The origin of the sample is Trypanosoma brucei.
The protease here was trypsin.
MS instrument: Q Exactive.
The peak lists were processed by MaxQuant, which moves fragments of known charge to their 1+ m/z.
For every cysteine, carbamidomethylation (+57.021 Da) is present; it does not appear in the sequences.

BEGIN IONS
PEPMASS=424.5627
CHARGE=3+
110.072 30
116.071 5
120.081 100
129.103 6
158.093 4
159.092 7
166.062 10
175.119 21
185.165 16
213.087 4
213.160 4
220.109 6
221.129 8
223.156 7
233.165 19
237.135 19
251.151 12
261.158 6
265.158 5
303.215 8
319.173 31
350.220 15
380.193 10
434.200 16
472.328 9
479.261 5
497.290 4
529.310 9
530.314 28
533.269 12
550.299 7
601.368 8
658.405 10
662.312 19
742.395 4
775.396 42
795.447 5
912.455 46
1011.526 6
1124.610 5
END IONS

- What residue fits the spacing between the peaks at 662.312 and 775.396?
  The two peaks differ by 113.084; this matches leucine or isoleucine (L/I), residue mass 113.084.

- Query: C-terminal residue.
  Arginine, i.e. R.

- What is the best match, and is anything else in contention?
  FLVHLEVDGSR, probability 99%

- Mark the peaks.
  175.119 → y1
319.173 → y3
434.200 → y4
533.269 → y5
662.312 → y6
775.396 → y7
912.455 → y8
1011.526 → y9
1124.610 → y10
261.158 → b2
497.290 → b4
158.093 → y1-NH3
233.165 → a2
185.165 → internal LV-CO
213.160 → internal LV
223.156 → internal HL-CO
237.135 → internal VH
251.151 → internal HL
350.220 → internal LVH
380.193 → internal HLE
479.261 → internal VHLE
110.072 → imm H
120.081 → imm F

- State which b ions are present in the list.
  b2 and b4.

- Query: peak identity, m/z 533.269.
  m/z 533.269 is assigned as y5, that is, the last 5 residues (VDGSR), charge 1+.

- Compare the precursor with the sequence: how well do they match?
  The m/z calculates to 424.5629, so the error is -0.6 ppm.

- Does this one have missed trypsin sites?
  Zero missed sites.